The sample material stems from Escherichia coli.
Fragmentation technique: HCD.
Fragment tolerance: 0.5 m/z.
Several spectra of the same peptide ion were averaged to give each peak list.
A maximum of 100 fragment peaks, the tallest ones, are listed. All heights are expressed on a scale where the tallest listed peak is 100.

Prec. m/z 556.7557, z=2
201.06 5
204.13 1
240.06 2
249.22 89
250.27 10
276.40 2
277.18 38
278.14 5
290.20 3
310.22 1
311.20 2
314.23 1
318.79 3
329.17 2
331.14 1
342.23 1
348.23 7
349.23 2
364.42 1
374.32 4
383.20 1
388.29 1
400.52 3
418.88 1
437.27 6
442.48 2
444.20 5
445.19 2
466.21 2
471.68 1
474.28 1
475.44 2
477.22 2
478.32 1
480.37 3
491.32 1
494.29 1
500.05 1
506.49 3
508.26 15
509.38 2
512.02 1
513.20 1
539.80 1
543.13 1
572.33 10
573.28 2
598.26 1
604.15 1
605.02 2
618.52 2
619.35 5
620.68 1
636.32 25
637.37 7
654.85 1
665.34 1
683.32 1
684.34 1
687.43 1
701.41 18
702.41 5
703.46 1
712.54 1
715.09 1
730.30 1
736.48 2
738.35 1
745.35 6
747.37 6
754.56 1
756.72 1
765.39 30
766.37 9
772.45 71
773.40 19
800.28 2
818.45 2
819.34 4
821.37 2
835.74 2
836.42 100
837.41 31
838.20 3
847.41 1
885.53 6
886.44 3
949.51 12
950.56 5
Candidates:
  YLAEQAM[+15.9949]DR	0.99
Calculated mass: 1111.4968 Da; Bonds covered: 7 of 8; Source protein: Histidine biosynthesis bifunctional protein HisB (hisB, P06987); Position in protein: 114-122; Species: Escherichia coli; Order not fixed by the main ion series: D8-R9
Interpreted peaks: 836.42 y7 | 249.22 a2 | 277.18 b2 | 837.41 y7 iso1 | 765.39 y6 | 636.32 y5 | 508.26 y4 | 949.51 y8 | 766.37 y6 iso1 | 348.23 b3 | 637.37 y5 iso1 | 437.27 y3 | 747.37 y6-H2O | 950.56 y8 iso1 | 619.35 y5-NH3 | 819.34 y7-NH3 | 290.20 y2 | 318.79 y5^2 | 818.45 y7-H2O | 509.38 y4 iso1